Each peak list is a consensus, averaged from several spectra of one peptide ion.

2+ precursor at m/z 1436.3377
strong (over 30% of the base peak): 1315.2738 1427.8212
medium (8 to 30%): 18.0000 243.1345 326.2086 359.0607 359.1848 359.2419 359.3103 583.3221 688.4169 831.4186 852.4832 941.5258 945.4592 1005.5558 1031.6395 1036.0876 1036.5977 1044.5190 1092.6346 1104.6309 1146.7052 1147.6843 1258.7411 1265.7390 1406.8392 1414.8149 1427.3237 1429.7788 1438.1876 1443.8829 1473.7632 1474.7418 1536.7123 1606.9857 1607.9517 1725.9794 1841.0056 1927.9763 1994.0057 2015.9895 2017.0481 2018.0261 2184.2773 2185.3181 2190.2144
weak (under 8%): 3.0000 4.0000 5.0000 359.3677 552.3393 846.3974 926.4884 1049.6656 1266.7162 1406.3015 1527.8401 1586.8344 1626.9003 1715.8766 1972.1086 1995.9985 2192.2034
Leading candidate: IEIPVLPLRDVVVYPHMVIPLFVGR
Confidence: secure
Also possible: none found
Mods: none
Bond coverage: 14 of 24
Taxon: Escherichia coli
Marked peaks: b(2) (243.1345); b(5) (552.3393); y(6) (688.4169); b(15)++ (852.4832); b(9) (1031.6395); b(18)++ (1036.0876); b(18)++ iso1 (1036.5977); b(19)++ (1092.6346); b(10) (1146.7052); y(22)++ (1258.7411); y(11) (1265.7390); y(23)++ (1315.2738); precursor-H2O++ (1427.3237); precursor-NH3++ (1427.8212); b(13) (1443.8829); y(13) (1527.8401); b(14) (1606.9857); y(14) (1626.9003); y(15) (1725.9794); b(16) (1841.0056); b(17) (1972.1086); b(19) (2184.2773); y(19)-NH3 (2190.2144)

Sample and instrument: The sample was prepared from Escherichia coli. The technique used to fragment the peptides was HCD.